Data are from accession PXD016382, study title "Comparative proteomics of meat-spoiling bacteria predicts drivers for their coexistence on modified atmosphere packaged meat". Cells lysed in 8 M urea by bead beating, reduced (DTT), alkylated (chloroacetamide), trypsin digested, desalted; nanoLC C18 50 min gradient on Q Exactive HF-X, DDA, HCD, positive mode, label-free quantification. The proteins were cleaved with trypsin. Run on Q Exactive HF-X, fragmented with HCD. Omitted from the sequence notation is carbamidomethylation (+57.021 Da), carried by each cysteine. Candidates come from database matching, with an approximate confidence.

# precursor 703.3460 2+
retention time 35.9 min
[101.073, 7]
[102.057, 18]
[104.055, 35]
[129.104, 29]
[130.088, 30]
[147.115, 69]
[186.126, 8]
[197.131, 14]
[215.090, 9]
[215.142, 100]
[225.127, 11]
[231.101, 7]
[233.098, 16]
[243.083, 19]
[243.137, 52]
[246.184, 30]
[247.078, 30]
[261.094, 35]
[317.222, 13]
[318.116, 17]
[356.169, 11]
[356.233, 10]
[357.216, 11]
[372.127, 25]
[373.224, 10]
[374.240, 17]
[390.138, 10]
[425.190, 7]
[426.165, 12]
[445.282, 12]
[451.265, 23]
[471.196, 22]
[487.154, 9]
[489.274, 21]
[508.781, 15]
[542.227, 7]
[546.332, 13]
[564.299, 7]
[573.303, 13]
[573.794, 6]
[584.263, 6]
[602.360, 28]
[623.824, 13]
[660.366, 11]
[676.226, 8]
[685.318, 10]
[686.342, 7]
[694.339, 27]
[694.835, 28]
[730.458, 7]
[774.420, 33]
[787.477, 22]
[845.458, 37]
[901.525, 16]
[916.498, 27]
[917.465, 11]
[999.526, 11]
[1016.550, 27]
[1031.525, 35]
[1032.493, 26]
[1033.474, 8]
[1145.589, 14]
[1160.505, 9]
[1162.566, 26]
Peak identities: y1+ +K at 147.115 | y2+ +V at 246.184 | y3+ +Q at 374.240 | y4+ +D at 489.274 | y5+ +L at 602.360 | y6+ +K at 730.458 | y7+ +G at 787.477 | y8+ +N at 901.525 | y8++ at 451.265 | y9+ +D at 1016.550 | y9++ at 508.781 | y10+ +E at 1145.589 | y10++ at 573.303 | y11++ +T at 623.824 | b2+ +[Formyl]-MT at 261.094 | b3+ +E at 390.138 | b6+ +DNG at 676.226 | b10+ at 1160.505 | y1-H2O+ at 129.104 | y1-NH3+ at 130.088 | y3-H2O+ at 356.233 | y3-NH3+ at 357.216 | y9-NH3+ at 999.526 | y10-H2O++ at 564.299 | b2-H2O+ at 243.083 | b3-H2O+ at 372.127 | b4-H2O+ at 487.154 | a2+ at 233.098 | precursor-H2O++ at 694.339 | precursor-NH3++ at 694.835 | int(GK) at 186.126 | int(TE) at 231.101 | immonium Q at 101.073 | immonium E at 102.057 | immonium M at 104.055
Best hit: [Formyl]-MTEDNGKLDQVK, 0.85
Mods: formylation on the N-terminus; Molecular formula: C57H96N16O23S; Calculated mass: 1404.6555 Da; Precursor mass error: +15.6 ppm; Intensity explained: 54%; Cleavages seen: 11 of 11; Organism: Carnobacterium divergens; Neutral mass: 1404.677 Da; Residues whose order the peaks leave open: none